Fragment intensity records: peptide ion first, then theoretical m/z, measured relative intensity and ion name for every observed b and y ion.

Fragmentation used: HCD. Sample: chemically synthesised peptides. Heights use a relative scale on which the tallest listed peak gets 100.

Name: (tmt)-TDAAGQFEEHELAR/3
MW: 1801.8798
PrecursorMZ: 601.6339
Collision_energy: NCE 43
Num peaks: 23
175.119 40 y1
246.156 15 y2
313.174 19 y5++
331.218 10 b1
359.240 33 y3
377.696 1 y6++
446.245 83 b2
488.283 44 y4
515.751 2 y8++
517.282 100 b3
588.319 72 b4
625.342 41 y5
645.341 54 b5
658.309 1 b10++
722.831 1 b11++
754.384 24 y6
773.399 43 b6
883.427 21 y7
920.468 6 b7
1030.495 14 y8
1049.510 4 b8
1178.553 3 b9
1215.575 3 y10

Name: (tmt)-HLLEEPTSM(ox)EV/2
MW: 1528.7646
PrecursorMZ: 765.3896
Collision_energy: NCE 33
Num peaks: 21
118.086 2 y1
247.129 5 y2
367.229 22 b1
394.164 18 y3
426.245 25 b5++
474.771 20 b6++
480.313 29 b2
481.196 8 y4
525.295 11 b7++
568.811 7 b8++
582.244 1 y5
593.397 29 b3
642.329 3 b9++
679.297 21 y6
706.850 6 b10++
722.440 43 b4
851.482 100 b5
948.535 4 b6
1049.583 17 b7
1136.615 7 b8
1283.650 2 b9

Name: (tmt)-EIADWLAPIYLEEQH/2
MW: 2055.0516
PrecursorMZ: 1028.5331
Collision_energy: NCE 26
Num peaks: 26
156.077 100 y1
284.135 31 y2
359.213 18 b1
413.178 34 y3
472.297 18 b2
542.221 35 y4
543.334 17 b3
655.305 28 y5
658.361 95 b4
818.368 36 y6
844.440 34 b5
931.452 3 y7
957.524 88 b6
1099.542 41 y9
1125.614 4 b8
1212.626 11 y10
1238.698 42 b9
1398.705 30 y11
1401.762 28 b10
1513.732 5 y12
1514.846 21 b11
1584.769 7 y13
1643.888 14 b12
1697.853 3 y14
1772.931 19 b13
1900.989 21 b14

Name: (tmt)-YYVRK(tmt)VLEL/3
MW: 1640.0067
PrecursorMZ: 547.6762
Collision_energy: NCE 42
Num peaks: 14
132.102 25 y1
261.145 11 y2
374.229 2 y3
393.234 66 b1
406.237 21 b4++
415.781 4 y5++
493.832 7 y6++
556.297 100 b2
584.866 4 b5++
624.898 20 y8++
634.400 2 b6++
655.365 29 b3
811.466 14 b4
830.555 9 y5

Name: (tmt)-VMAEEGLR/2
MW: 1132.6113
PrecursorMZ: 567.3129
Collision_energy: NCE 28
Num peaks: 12
175.119 84 y1
329.239 54 b1
345.224 84 y3
460.279 22 b2
474.267 92 y4
531.316 23 b3
660.359 100 b4
674.347 19 y6
789.401 65 b5
805.387 65 y7
846.423 63 b6
959.507 39 b7